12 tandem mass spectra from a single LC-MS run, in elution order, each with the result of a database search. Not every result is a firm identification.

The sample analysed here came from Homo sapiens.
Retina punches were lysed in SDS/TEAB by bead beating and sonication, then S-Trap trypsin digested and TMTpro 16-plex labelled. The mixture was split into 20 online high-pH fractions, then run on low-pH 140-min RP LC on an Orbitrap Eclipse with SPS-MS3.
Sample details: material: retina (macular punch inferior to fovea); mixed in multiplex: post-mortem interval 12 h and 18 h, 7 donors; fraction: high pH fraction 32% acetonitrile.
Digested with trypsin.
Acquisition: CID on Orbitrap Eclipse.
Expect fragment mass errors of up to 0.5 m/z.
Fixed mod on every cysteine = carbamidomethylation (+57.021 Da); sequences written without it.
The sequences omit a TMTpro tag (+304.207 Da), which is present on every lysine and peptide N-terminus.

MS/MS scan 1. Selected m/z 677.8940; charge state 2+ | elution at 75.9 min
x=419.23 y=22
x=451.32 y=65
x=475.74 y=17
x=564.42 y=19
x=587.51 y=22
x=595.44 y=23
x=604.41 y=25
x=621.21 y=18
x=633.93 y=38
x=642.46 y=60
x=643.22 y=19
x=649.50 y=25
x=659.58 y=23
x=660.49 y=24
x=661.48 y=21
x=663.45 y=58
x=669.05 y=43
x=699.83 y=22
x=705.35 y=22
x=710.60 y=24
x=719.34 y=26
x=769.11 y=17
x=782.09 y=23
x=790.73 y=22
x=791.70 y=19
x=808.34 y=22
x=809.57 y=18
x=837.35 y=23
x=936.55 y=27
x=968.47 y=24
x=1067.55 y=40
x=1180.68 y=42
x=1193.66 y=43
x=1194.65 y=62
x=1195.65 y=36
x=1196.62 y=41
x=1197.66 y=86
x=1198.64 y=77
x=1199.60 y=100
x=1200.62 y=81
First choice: NWYSLVIR 90%
Calculated monoisotopic mass: 1353.7730 Da
Error: +0.4 ppm
Bond coverage: 5 of 7
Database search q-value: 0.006
Peak annotations:
x=419.23 y=22 (b1)
x=451.32 y=65 (?)
x=475.74 y=17 (?)
x=564.42 y=19 (?)
x=587.51 y=22 (y5)
x=595.44 y=23 (?)
x=604.41 y=25 (?)
x=621.21 y=18 (?)
x=633.93 y=38 (?)
x=642.46 y=60 (?)
x=643.22 y=19 (?)
x=649.50 y=25 (?)
x=659.58 y=23 (?)
x=660.49 y=24 (?)
x=661.48 y=21 (?)
x=663.45 y=58 (?)
x=669.05 y=43 (precursor-H2O++)
x=699.83 y=22 (?)
x=705.35 y=22 (?)
x=710.60 y=24 (?)
x=719.34 y=26 (?)
x=769.11 y=17 (?)
x=782.09 y=23 (?)
x=790.73 y=22 (?)
x=791.70 y=19 (?)
x=808.34 y=22 (?)
x=809.57 y=18 (?)
x=837.35 y=23 (b4-H2O)
x=936.55 y=27 (y7)
x=968.47 y=24 (b5)
x=1067.55 y=40 (b6)
x=1180.68 y=42 (b7)
x=1193.66 y=43 (?)
x=1194.65 y=62 (?)
x=1195.65 y=36 (?)
x=1196.62 y=41 (?)
x=1197.66 y=86 (?)
x=1198.64 y=77 (?)
x=1199.60 y=100 (?)
x=1200.62 y=81 (?)

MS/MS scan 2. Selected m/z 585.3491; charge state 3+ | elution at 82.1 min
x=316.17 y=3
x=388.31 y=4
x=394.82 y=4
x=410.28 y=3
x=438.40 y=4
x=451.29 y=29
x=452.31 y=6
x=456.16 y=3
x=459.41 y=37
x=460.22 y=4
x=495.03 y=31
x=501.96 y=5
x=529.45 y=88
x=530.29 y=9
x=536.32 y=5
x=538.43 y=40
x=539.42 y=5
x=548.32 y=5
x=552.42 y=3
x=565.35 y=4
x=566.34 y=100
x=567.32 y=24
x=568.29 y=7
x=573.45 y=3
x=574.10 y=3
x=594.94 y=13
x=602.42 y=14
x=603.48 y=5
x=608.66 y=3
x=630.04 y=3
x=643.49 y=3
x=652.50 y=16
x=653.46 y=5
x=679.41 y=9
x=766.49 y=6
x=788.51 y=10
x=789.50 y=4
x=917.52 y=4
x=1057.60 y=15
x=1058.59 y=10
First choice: LAIWEASLDK 99%
Calculated monoisotopic mass: 1753.0271 Da
Error: -0.9 ppm
Bond coverage: 7 of 9
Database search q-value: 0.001
Peak annotations:
x=316.17 y=3 (?)
x=388.31 y=4 (?)
x=394.82 y=4 (?)
x=410.28 y=3 (y5-H2O++)
x=438.40 y=4 (?)
x=451.29 y=29 (y1)
x=452.31 y=6 (y1 isotope)
x=456.16 y=3 (?)
x=459.41 y=37 (b5++)
x=460.22 y=4 (?)
x=495.03 y=31 (b6++)
x=501.96 y=5 (?)
x=529.45 y=88 (b7-H2O++)
x=530.29 y=9 (?)
x=536.32 y=5 (?)
x=538.43 y=40 (b7++)
x=539.42 y=5 (?)
x=548.32 y=5 (y2-H2O)
x=552.42 y=3 (?)
x=565.35 y=4 (?)
x=566.34 y=100 (y2)
x=567.32 y=24 (y2 isotope)
x=568.29 y=7 (?)
x=573.45 y=3 (?)
x=574.10 y=3 (?)
x=594.94 y=13 (b8++)
x=602.42 y=14 (b3)
x=603.48 y=5 (b3 isotope)
x=608.66 y=3 (?)
x=630.04 y=3 (?)
x=643.49 y=3 (b9-H2O++)
x=652.50 y=16 (b9++)
x=653.46 y=5 (?)
x=679.41 y=9 (y3)
x=766.49 y=6 (y4)
x=788.51 y=10 (b4)
x=789.50 y=4 (b4 isotope)
x=917.52 y=4 (b5)
x=1057.60 y=15 (b7-H2O)
x=1058.59 y=10 (b7-H2O isotope)

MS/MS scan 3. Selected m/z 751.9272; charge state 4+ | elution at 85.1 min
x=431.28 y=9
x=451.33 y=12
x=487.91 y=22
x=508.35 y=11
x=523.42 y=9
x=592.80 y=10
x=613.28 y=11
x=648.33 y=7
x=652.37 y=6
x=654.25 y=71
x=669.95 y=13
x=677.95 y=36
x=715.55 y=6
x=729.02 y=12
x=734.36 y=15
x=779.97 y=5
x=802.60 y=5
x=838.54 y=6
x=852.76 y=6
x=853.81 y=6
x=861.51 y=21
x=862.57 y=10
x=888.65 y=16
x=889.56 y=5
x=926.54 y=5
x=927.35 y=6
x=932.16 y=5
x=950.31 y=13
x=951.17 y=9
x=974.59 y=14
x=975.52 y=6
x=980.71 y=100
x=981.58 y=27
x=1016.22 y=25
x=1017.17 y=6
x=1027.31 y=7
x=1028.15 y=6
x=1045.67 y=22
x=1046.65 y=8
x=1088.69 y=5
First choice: NTLDLIAPSPADAQHWVLGLHK 90%
Calculated monoisotopic mass: 3003.6791 Da
Error: +0.2 ppm
Bond coverage: 6 of 21
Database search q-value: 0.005
Peak annotations:
x=431.28 y=9 (b5++)
x=451.33 y=12 (y1)
x=487.91 y=22 (b6++)
x=508.35 y=11 (?)
x=523.42 y=9 (b7++)
x=592.80 y=10 (y13+++)
x=613.28 y=11 (?)
x=648.33 y=7 (?)
x=652.37 y=6 (?)
x=654.25 y=71 (y15+++)
x=669.95 y=13 (?)
x=677.95 y=36 (y16+++)
x=715.55 y=6 (y17+++)
x=729.02 y=12 (?)
x=734.36 y=15 (?)
x=779.97 y=5 (?)
x=802.60 y=5 (?)
x=838.54 y=6 (?)
x=852.76 y=6 (?)
x=853.81 y=6 (?)
x=861.51 y=21 (b5)
x=862.57 y=10 (b5 isotope)
x=888.65 y=16 (y13++)
x=889.56 y=5 (?)
x=926.54 y=5 (?)
x=927.35 y=6 (?)
x=932.16 y=5 (y14++)
x=950.31 y=13 (?)
x=951.17 y=9 (?)
x=974.59 y=14 (b6)
x=975.52 y=6 (b6 isotope)
x=980.71 y=100 (y15++)
x=981.58 y=27 (?)
x=1016.22 y=25 (y16++)
x=1017.17 y=6 (?)
x=1027.31 y=7 (?)
x=1028.15 y=6 (?)
x=1045.67 y=22 (b7)
x=1046.65 y=8 (b7 isotope)
x=1088.69 y=5 (?)

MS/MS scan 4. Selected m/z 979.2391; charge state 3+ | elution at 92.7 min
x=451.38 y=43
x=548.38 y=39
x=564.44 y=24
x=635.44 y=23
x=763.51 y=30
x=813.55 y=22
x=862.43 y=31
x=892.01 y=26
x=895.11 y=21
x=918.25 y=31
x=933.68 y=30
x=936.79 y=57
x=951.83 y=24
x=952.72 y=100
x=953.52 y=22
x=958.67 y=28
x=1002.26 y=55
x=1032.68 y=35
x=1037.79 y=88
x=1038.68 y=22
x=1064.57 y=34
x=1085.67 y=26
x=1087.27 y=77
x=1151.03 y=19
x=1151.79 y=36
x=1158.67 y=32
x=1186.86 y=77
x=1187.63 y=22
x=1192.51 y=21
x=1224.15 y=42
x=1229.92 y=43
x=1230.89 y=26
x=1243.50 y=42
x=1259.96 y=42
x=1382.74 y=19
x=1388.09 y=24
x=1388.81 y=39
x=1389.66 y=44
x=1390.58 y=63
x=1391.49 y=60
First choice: IVSMTLDKEYDVAVQAIK 99%
Calculated monoisotopic mass: 2934.6922 Da
Error: +1.1 ppm
Bond coverage: 11 of 17
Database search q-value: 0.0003
Peak annotations:
x=451.38 y=43 (y1)
x=548.38 y=39 (?)
x=564.44 y=24 (y2)
x=635.44 y=23 (y3)
x=763.51 y=30 (y4)
x=813.55 y=22 (b9++)
x=862.43 y=31 (y5)
x=892.01 y=26 (?)
x=895.11 y=21 (b10++)
x=918.25 y=31 (?)
x=933.68 y=30 (y6)
x=936.79 y=57 (y11++)
x=951.83 y=24 (?)
x=952.72 y=100 (b11++)
x=953.52 y=22 (?)
x=958.67 y=28 (?)
x=1002.26 y=55 (b12++)
x=1032.68 y=35 (y7)
x=1037.79 y=88 (b13++)
x=1038.68 y=22 (?)
x=1064.57 y=34 (b7)
x=1085.67 y=26 (?)
x=1087.27 y=77 (b14++)
x=1151.03 y=19 (b15++)
x=1151.79 y=36 (?)
x=1158.67 y=32 (?)
x=1186.86 y=77 (b16++)
x=1187.63 y=22 (?)
x=1192.51 y=21 (?)
x=1224.15 y=42 (?)
x=1229.92 y=43 (?)
x=1230.89 y=26 (?)
x=1243.50 y=42 (b17++)
x=1259.96 y=42 (y17++)
x=1382.74 y=19 (?)
x=1388.09 y=24 (?)
x=1388.81 y=39 (?)
x=1389.66 y=44 (?)
x=1390.58 y=63 (?)
x=1391.49 y=60 (?)

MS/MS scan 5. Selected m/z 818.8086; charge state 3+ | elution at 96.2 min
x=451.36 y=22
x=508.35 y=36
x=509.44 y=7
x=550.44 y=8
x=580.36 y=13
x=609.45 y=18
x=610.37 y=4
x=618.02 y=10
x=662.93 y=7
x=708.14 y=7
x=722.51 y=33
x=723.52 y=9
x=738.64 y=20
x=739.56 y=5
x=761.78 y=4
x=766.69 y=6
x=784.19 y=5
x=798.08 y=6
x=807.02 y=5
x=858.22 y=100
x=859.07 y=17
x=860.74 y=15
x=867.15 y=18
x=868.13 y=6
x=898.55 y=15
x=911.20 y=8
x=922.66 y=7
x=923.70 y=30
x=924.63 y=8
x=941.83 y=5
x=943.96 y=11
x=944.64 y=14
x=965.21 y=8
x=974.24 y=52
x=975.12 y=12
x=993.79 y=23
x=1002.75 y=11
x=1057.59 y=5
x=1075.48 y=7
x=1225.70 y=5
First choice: SIVCLEDLQIGTVLTGK 90%
Calculated monoisotopic mass: 2453.4060 Da
Error: -0.8 ppm
Bond coverage: 7 of 16
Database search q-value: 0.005
Peak annotations:
x=451.36 y=22 (y1)
x=508.35 y=36 (y2)
x=509.44 y=7 (y2 isotope)
x=550.44 y=8 (?)
x=580.36 y=13 (?)
x=609.45 y=18 (y3)
x=610.37 y=4 (y3 isotope)
x=618.02 y=10 (b8++)
x=662.93 y=7 (?)
x=708.14 y=7 (?)
x=722.51 y=33 (y4)
x=723.52 y=9 (y4 isotope)
x=738.64 y=20 (b10++)
x=739.56 y=5 (?)
x=761.78 y=4 (?)
x=766.69 y=6 (?)
x=784.19 y=5 (?)
x=798.08 y=6 (?)
x=807.02 y=5 (?)
x=858.22 y=100 (b13-H2O++)
x=859.07 y=17 (?)
x=860.74 y=15 (?)
x=867.15 y=18 (b13++)
x=868.13 y=6 (?)
x=898.55 y=15 (?)
x=911.20 y=8 (?)
x=922.66 y=7 (y6)
x=923.70 y=30 (b14++)
x=924.63 y=8 (?)
x=941.83 y=5 (?)
x=943.96 y=11 (?)
x=944.64 y=14 (?)
x=965.21 y=8 (b15-H2O++)
x=974.24 y=52 (b15++)
x=975.12 y=12 (?)
x=993.79 y=23 (b16-H2O++)
x=1002.75 y=11 (b16++)
x=1057.59 y=5 (?)
x=1075.48 y=7 (?)
x=1225.70 y=5 (?)

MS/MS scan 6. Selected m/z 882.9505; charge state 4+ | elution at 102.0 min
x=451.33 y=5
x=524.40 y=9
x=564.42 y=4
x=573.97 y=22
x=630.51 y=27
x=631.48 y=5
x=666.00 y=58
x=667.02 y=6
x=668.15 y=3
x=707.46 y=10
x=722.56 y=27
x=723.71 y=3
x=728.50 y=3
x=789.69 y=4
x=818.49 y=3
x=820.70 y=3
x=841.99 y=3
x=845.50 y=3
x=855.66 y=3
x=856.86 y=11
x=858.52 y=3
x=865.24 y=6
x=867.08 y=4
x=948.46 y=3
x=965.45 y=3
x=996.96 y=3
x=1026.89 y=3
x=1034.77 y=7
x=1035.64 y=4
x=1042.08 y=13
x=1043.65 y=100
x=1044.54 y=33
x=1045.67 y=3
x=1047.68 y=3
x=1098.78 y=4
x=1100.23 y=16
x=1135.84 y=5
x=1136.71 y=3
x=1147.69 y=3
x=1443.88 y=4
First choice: WIDTQVVLALPYDTPVPGYMNNTVNTM(+15.99)R 65%; WIDTQVVLALPYDTPVPGYM(+15.99)NNTVNTMR 25%
Peak annotations, assuming the first:
x=451.33 y=5 (?)
x=524.40 y=9 (b6++)
x=564.42 y=4 (?)
x=573.97 y=22 (b7++)
x=630.51 y=27 (y10++ or b8++)
x=631.48 y=5 (?)
x=666.00 y=58 (b9++)
x=667.02 y=6 (?)
x=668.15 y=3 (?)
x=707.46 y=10 (y12++)
x=722.56 y=27 (b10++)
x=723.71 y=3 (?)
x=728.50 y=3 (?)
x=789.69 y=4 (?)
x=818.49 y=3 (?)
x=820.70 y=3 (?)
x=841.99 y=3 (?)
x=845.50 y=3 (?)
x=855.66 y=3 (?)
x=856.86 y=11 (?)
x=858.52 y=3 (?)
x=865.24 y=6 (?)
x=867.08 y=4 (?)
x=948.46 y=3 (?)
x=965.45 y=3 (y8)
x=996.96 y=3 (?)
x=1026.89 y=3 (?)
x=1034.77 y=7 (?)
x=1035.64 y=4 (?)
x=1042.08 y=13 (?)
x=1043.65 y=100 (y18++)
x=1044.54 y=33 (?)
x=1045.67 y=3 (?)
x=1047.68 y=3 (b6)
x=1098.78 y=4 (?)
x=1100.23 y=16 (y19++)
x=1135.84 y=5 (?)
x=1136.71 y=3 (?)
x=1147.69 y=3 (?)
x=1443.88 y=4 (b10)

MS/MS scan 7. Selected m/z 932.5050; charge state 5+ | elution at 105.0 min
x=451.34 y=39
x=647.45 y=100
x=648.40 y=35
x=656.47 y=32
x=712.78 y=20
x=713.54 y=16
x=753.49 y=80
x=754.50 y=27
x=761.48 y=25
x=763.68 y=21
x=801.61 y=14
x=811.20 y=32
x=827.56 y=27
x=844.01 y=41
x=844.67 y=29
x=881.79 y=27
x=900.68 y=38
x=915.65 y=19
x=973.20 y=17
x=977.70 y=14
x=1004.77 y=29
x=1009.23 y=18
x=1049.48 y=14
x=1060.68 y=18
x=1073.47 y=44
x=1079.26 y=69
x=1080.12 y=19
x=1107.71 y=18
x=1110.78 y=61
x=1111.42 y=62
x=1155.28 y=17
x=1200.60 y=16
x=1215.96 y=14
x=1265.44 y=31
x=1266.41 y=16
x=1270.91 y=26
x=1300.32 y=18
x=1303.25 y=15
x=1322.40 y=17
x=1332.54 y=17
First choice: STFLPPLPTSVQNLAHPPEVVLTDFQTLDGSQYNPVK 90%
Calculated monoisotopic mass: 4657.4929 Da
Error: -0.9 ppm
Bond coverage: 12 of 36
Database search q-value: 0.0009
Peak annotations:
x=451.34 y=39 (y1)
x=647.45 y=100 (y3)
x=648.40 y=35 (y3 isotope)
x=656.47 y=32 (y9++)
x=712.78 y=20 (?)
x=713.54 y=16 (?)
x=753.49 y=80 (b4)
x=754.50 y=27 (b4 isotope)
x=761.48 y=25 (y4)
x=763.68 y=21 (y11++)
x=801.61 y=14 (?)
x=811.20 y=32 (?)
x=827.56 y=27 (y12++)
x=844.01 y=41 (?)
x=844.67 y=29 (?)
x=881.79 y=27 (?)
x=900.68 y=38 (?)
x=915.65 y=19 (?)
x=973.20 y=17 (?)
x=977.70 y=14 (?)
x=1004.77 y=29 (b16++)
x=1009.23 y=18 (y15++)
x=1049.48 y=14 (?)
x=1060.68 y=18 (b7)
x=1073.47 y=44 (?)
x=1079.26 y=69 (?)
x=1080.12 y=19 (?)
x=1107.71 y=18 (?)
x=1110.78 y=61 (?)
x=1111.42 y=62 (?)
x=1155.28 y=17 (?)
x=1200.60 y=16 (y30+++)
x=1215.96 y=14 (b20++)
x=1265.44 y=31 (b21++)
x=1266.41 y=16 (?)
x=1270.91 y=26 (?)
x=1300.32 y=18 (?)
x=1303.25 y=15 (?)
x=1322.40 y=17 (?)
x=1332.54 y=17 (?)

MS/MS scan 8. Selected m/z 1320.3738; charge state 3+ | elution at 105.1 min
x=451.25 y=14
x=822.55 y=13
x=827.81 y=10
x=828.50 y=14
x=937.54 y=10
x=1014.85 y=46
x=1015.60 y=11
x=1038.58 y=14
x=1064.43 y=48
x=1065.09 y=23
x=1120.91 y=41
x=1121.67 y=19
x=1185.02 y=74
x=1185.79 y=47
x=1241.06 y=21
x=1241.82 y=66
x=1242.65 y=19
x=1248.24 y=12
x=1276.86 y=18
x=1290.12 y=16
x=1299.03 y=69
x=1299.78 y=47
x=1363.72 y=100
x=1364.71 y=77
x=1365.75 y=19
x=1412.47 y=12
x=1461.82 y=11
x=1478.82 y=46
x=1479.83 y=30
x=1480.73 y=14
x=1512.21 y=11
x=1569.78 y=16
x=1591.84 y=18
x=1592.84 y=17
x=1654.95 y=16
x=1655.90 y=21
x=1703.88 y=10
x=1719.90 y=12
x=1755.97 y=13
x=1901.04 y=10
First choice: LTRPGSSYFNLNPFEVLQIDPEVTDEEIK 90%
Calculated monoisotopic mass: 3958.0861 Da
Error: +3.4 ppm
Bond coverage: 11 of 28
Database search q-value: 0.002
Peak annotations:
x=451.25 y=14 (y1)
x=822.55 y=13 (y4)
x=827.81 y=10 (b12++)
x=828.50 y=14 (?)
x=937.54 y=10 (y5)
x=1014.85 y=46 (b15++)
x=1015.60 y=11 (?)
x=1038.58 y=14 (y6)
x=1064.43 y=48 (b16++)
x=1065.09 y=23 (?)
x=1120.91 y=41 (b17++)
x=1121.67 y=19 (?)
x=1185.02 y=74 (b18++)
x=1185.79 y=47 (?)
x=1241.06 y=21 (b19++)
x=1241.82 y=66 (?)
x=1242.65 y=19 (?)
x=1248.24 y=12 (?)
x=1276.86 y=18 (?)
x=1290.12 y=16 (b20-H2O++ or b20-NH3++)
x=1299.03 y=69 (b20++)
x=1299.78 y=47 (?)
x=1363.72 y=100 (y9)
x=1364.71 y=77 (y9 isotope)
x=1365.75 y=19 (?)
x=1412.47 y=12 (?)
x=1461.82 y=11 (?)
x=1478.82 y=46 (y10 or y22++)
x=1479.83 y=30 (?)
x=1480.73 y=14 (?)
x=1512.21 y=11 (b24++)
x=1569.78 y=16 (b25++)
x=1591.84 y=18 (y11)
x=1592.84 y=17 (y11 isotope)
x=1654.95 y=16 (b12)
x=1655.90 y=21 (?)
x=1703.88 y=10 (?)
x=1719.90 y=12 (y12)
x=1755.97 y=13 (?)
x=1901.04 y=10 (?)

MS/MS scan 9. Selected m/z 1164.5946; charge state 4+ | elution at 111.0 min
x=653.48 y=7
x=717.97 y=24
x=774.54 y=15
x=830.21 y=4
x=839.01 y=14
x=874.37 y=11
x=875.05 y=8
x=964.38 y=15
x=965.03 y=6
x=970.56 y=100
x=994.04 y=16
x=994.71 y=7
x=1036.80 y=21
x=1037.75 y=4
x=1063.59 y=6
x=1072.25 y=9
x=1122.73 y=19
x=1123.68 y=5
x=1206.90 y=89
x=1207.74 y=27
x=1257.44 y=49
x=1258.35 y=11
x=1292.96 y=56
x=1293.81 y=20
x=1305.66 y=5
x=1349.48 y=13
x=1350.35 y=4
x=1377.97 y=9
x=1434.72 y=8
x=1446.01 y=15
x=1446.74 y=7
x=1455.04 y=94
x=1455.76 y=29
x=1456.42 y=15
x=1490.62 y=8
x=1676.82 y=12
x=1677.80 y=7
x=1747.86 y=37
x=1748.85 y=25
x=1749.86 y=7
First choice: LLDQCENQELEAPGGIATPPVYGQLLALYLLHNDMNNAR 90%
Calculated monoisotopic mass: 4654.3484 Da
Error: +0.2 ppm
Bond coverage: 11 of 38
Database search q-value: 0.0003
Peak annotations:
x=653.48 y=7 (b8++)
x=717.97 y=24 (b9++)
x=774.54 y=15 (b4)
x=830.21 y=4 (?)
x=839.01 y=14 (?)
x=874.37 y=11 (b12++)
x=875.05 y=8 (?)
x=964.38 y=15 (y27-H2O+++)
x=965.03 y=6 (?)
x=970.56 y=100 (y27+++)
x=994.04 y=16 (y28+++)
x=994.71 y=7 (?)
x=1036.80 y=21 (b16++ or y29+++)
x=1037.75 y=4 (?)
x=1063.59 y=6 (b6)
x=1072.25 y=9 (b17++)
x=1122.73 y=19 (b18++)
x=1123.68 y=5 (?)
x=1206.90 y=89 (y21++)
x=1207.74 y=27 (?)
x=1257.44 y=49 (y22++)
x=1258.35 y=11 (?)
x=1292.96 y=56 (y23++)
x=1293.81 y=20 (?)
x=1305.66 y=5 (b8)
x=1349.48 y=13 (y24++)
x=1350.35 y=4 (?)
x=1377.97 y=9 (y25++)
x=1434.72 y=8 (b9)
x=1446.01 y=15 (y27-H2O++)
x=1446.74 y=7 (?)
x=1455.04 y=94 (y27++)
x=1455.76 y=29 (y12-H2O)
x=1456.42 y=15 (?)
x=1490.62 y=8 (y28++ or b25-H2O++)
x=1676.82 y=12 (b11)
x=1677.80 y=7 (b11 isotope)
x=1747.86 y=37 (b12)
x=1748.85 y=25 (b12 isotope)
x=1749.86 y=7 (?)

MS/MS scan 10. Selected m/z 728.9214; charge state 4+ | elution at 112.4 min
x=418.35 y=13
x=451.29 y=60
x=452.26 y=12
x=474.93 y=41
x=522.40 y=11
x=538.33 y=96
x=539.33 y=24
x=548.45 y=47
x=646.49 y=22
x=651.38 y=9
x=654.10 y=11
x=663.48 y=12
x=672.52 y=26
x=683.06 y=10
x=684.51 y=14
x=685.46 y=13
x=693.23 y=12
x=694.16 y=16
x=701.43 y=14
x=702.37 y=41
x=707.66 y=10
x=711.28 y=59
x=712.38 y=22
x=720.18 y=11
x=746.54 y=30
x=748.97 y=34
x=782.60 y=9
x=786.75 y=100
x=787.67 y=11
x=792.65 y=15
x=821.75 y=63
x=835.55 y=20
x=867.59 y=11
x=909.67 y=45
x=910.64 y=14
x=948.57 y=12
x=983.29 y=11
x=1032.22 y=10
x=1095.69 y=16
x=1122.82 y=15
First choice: AFALQIFPEVAAQEEILSISK 90%
Calculated monoisotopic mass: 2911.6556 Da
Error: +0.3 ppm
Bond coverage: 7 of 20
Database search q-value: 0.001
Peak annotations:
x=418.35 y=13 (?)
x=451.29 y=60 (y1)
x=452.26 y=12 (y1 isotope)
x=474.93 y=41 (?)
x=522.40 y=11 (?)
x=538.33 y=96 (y2)
x=539.33 y=24 (y2 isotope)
x=548.45 y=47 (b7++)
x=646.49 y=22 (?)
x=651.38 y=9 (y3)
x=654.10 y=11 (?)
x=663.48 y=12 (?)
x=672.52 y=26 (?)
x=683.06 y=10 (?)
x=684.51 y=14 (?)
x=685.46 y=13 (?)
x=693.23 y=12 (?)
x=694.16 y=16 (?)
x=701.43 y=14 (?)
x=702.37 y=41 (?)
x=707.66 y=10 (?)
x=711.28 y=59 (y10++ or b10++)
x=712.38 y=22 (?)
x=720.18 y=11 (?)
x=746.54 y=30 (b11++)
x=748.97 y=34 (?)
x=782.60 y=9 (?)
x=786.75 y=100 (?)
x=787.67 y=11 (?)
x=792.65 y=15 (?)
x=821.75 y=63 (?)
x=835.55 y=20 (b5)
x=867.59 y=11 (?)
x=909.67 y=45 (y14++)
x=910.64 y=14 (?)
x=948.57 y=12 (b6)
x=983.29 y=11 (y15++)
x=1032.22 y=10 (?)
x=1095.69 y=16 (b7)
x=1122.82 y=15 (b18-H2O++)

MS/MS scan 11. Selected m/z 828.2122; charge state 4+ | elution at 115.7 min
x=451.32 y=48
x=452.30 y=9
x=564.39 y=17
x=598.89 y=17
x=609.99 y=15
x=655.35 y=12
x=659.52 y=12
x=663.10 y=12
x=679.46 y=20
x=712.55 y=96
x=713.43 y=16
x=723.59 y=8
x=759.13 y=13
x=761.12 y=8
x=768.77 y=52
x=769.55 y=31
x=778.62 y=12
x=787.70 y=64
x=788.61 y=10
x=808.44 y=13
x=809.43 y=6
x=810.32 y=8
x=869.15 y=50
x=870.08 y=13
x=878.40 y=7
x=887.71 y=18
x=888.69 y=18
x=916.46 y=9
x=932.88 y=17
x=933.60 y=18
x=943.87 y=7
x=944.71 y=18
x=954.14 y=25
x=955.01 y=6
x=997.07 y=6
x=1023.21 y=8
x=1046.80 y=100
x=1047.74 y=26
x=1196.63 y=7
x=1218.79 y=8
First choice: MFDQQEIQVLISGAQVPISLEDLK 99%
Calculated monoisotopic mass: 3308.8187 Da
Error: +0.3 ppm
Bond coverage: 12 of 23
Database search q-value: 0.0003
Peak annotations:
x=451.32 y=48 (y1)
x=452.30 y=9 (y1 isotope)
x=564.39 y=17 (y2)
x=598.89 y=17 (?)
x=609.99 y=15 (y8++)
x=655.35 y=12 (?)
x=659.52 y=12 (y9++)
x=663.10 y=12 (?)
x=679.46 y=20 (y3)
x=712.55 y=96 (b9++)
x=713.43 y=16 (?)
x=723.59 y=8 (y10++)
x=759.13 y=13 (y11++)
x=761.12 y=8 (?)
x=768.77 y=52 (?)
x=769.55 y=31 (?)
x=778.62 y=12 (y12-H2O++)
x=787.70 y=64 (y12++)
x=788.61 y=10 (?)
x=808.44 y=13 (y4)
x=809.43 y=6 (?)
x=810.32 y=8 (?)
x=869.15 y=50 (b12++)
x=870.08 y=13 (?)
x=878.40 y=7 (?)
x=887.71 y=18 (y14++)
x=888.69 y=18 (?)
x=916.46 y=9 (?)
x=932.88 y=17 (b14++)
x=933.60 y=18 (?)
x=943.87 y=7 (y15++)
x=944.71 y=18 (?)
x=954.14 y=25 (?)
x=955.01 y=6 (?)
x=997.07 y=6 (b15++)
x=1023.21 y=8 (?)
x=1046.80 y=100 (b16++)
x=1047.74 y=26 (?)
x=1196.63 y=7 (b7)
x=1218.79 y=8 (y8)

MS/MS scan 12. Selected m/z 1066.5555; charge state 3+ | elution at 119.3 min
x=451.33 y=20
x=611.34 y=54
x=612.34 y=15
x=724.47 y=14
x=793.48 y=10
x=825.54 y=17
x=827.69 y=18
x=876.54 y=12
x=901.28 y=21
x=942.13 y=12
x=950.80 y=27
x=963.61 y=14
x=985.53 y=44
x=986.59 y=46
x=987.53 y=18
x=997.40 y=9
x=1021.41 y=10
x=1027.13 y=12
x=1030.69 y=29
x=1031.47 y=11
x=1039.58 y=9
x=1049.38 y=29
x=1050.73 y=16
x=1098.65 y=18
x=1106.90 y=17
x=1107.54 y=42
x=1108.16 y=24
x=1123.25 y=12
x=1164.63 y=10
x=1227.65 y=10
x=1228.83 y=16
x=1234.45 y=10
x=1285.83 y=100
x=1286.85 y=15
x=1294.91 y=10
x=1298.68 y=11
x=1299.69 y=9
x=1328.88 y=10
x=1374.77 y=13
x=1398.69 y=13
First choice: FVELGLSNYASWEVAEICTLCK 99%
Calculated monoisotopic mass: 3196.6434 Da
Error: +0.4 ppm
Bond coverage: 13 of 21
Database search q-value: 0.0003
Peak annotations:
x=451.33 y=20 (y1)
x=611.34 y=54 (y2)
x=612.34 y=15 (y2 isotope)
x=724.47 y=14 (y3)
x=793.48 y=10 (b4)
x=825.54 y=17 (y4)
x=827.69 y=18 (b12-H2O++)
x=876.54 y=12 (?)
x=901.28 y=21 (b13++)
x=942.13 y=12 (?)
x=950.80 y=27 (b14++)
x=963.61 y=14 (b6)
x=985.53 y=44 (y5)
x=986.59 y=46 (?)
x=987.53 y=18 (?)
x=997.40 y=9 (?)
x=1021.41 y=10 (?)
x=1027.13 y=12 (?)
x=1030.69 y=29 (?)
x=1031.47 y=11 (?)
x=1039.58 y=9 (?)
x=1049.38 y=29 (?)
x=1050.73 y=16 (b7 or b16++)
x=1098.65 y=18 (y6)
x=1106.90 y=17 (?)
x=1107.54 y=42 (b17++)
x=1108.16 y=24 (?)
x=1123.25 y=12 (?)
x=1164.63 y=10 (b8)
x=1227.65 y=10 (y7)
x=1228.83 y=16 (b19-H2O++)
x=1234.45 y=10 (?)
x=1285.83 y=100 (?)
x=1286.85 y=15 (?)
x=1294.91 y=10 (?)
x=1298.68 y=11 (y8)
x=1299.69 y=9 (y8 isotope)
x=1328.88 y=10 (?)
x=1374.77 y=13 (?)
x=1398.69 y=13 (b10)